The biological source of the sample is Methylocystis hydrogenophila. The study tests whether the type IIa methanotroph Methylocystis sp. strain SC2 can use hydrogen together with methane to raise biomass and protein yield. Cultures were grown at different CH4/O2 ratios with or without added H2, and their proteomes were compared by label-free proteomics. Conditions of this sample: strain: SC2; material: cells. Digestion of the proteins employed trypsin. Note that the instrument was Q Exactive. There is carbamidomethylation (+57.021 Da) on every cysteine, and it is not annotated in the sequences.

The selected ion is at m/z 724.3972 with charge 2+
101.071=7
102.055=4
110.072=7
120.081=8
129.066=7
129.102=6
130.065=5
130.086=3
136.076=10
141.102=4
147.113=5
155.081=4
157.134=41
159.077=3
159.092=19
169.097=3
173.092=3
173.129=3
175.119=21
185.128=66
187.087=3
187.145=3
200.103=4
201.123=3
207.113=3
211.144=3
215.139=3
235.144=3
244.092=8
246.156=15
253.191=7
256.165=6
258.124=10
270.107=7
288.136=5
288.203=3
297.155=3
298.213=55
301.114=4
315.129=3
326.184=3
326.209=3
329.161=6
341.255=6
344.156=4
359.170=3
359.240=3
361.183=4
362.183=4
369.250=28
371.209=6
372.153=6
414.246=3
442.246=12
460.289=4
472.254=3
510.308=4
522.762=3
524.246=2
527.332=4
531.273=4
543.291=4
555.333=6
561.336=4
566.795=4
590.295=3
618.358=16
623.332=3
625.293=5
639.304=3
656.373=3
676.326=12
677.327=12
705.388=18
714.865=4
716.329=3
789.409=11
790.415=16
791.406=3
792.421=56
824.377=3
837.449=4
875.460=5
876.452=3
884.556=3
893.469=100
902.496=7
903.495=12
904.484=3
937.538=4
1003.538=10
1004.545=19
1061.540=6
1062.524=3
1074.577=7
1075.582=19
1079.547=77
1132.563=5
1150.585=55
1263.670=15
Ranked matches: unknown